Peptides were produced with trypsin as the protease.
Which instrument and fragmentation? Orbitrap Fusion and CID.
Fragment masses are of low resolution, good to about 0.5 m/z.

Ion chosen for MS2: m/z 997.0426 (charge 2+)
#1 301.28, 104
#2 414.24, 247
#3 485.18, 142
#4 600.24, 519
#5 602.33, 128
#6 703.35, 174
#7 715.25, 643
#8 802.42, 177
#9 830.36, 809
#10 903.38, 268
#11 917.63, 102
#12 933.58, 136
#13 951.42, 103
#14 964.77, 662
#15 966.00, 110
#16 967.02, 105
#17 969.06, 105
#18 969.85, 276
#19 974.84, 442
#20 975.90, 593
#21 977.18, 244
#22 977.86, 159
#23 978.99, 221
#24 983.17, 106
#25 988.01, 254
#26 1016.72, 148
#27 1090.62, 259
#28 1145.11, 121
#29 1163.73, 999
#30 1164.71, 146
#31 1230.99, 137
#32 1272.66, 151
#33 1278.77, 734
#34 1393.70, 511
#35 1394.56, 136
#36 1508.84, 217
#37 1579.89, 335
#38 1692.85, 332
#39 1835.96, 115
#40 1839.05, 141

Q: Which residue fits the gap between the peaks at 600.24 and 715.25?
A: Between the peaks lies a gap of 115.01, matching aspartate (D), for which the residue mass is 115.03.

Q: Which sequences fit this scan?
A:
  (+229.16)-ALADDDFLTVTGK(+42.01)TVR (near certain, 99%)

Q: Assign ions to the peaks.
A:
mz,ion
301.28,b1
414.24,b2
485.18,b3
600.24,b4
602.33,y5
703.35,y6
715.25,b5
802.42,y7
830.36,b6
903.38,y8
977.18,b7
988.01,precursor-H2O++
1016.72,y9
1090.62,b8
1163.73,y10
1164.71,y10 isotope
1272.66,b10-H2O
1278.77,y11
1393.70,y12
1394.56,y12 isotope
1508.84,y13
1579.89,y14
1692.85,y15

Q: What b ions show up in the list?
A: b1, b2, b3, b4, b5, b6, b7 and b8.

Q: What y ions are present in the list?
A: y5, y6, y7, y8, y9, y10, y11, y12, y13, y14 and y15.

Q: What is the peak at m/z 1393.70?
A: The annotation at m/z 1393.70 is y12, which stands for the last 12 residues (DDFLTVTGKTVR), charge 1+.

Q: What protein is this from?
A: DNA replication licensing factor MCM4 (MCM4, P33991), residues 846 to 861.